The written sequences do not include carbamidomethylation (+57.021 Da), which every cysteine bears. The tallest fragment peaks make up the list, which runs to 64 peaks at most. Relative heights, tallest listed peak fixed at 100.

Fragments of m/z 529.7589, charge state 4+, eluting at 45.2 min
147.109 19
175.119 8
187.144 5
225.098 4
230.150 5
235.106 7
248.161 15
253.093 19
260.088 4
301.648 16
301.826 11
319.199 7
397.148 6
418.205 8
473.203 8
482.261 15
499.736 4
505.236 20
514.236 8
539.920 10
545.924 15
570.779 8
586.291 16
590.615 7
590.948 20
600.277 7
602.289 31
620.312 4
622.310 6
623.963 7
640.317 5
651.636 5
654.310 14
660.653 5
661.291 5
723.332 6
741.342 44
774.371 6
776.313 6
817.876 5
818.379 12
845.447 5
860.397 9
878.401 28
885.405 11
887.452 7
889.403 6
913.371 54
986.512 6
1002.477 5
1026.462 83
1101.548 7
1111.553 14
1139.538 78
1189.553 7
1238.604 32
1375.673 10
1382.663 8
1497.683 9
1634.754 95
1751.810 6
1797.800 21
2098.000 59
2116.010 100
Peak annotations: y2 +TK (248.161), y3 +A (319.199), y4 +Y (482.261), y6 +GD (654.310), y7 +S (741.342), y8 +H (878.401), b2 +HD (253.093), b7 (913.371), b8 +L (1026.462), b9 +I (1139.538), b10 +V (1238.604), b11 +H (1375.673), b14 +SGD (1634.754), b14++ (817.876), b15 +Y (1797.800), y2-H2O (230.150), y7-H2O (723.332), y8-H2O (860.397), a2 (225.098), a9 (1111.553), precursor (2116.010), int(YA) (235.106), int(SGD) (260.088), int(HSGD) (397.148)
Candidate: HDYRPEDLIVHSGDYATK
Match confidence: 0.99
Runners-up: none
Modified residues: none
Elemental formula: C93H138N26O31
Theoretical neutral mass: 2115.0021 Da
Precursor error: +2.1 ppm
Intensity explained: 62%
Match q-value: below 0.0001
From protein: Formate dehydrogenase (SMACR_02657, A0A8S9A2M9)
Location: 413-430
Taxon: Sordaria macrospora
Precursor neutral mass: 2115.006 Da
Residues the ladder does not order: H1-D2, Y3-D7, G13-D14, T17-K18

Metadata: Sample species: Sordaria macrospora. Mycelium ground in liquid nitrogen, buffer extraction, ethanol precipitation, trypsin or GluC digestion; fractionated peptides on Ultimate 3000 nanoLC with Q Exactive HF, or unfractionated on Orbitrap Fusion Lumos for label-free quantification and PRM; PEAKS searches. The peptides come from proteins digested with trypsin.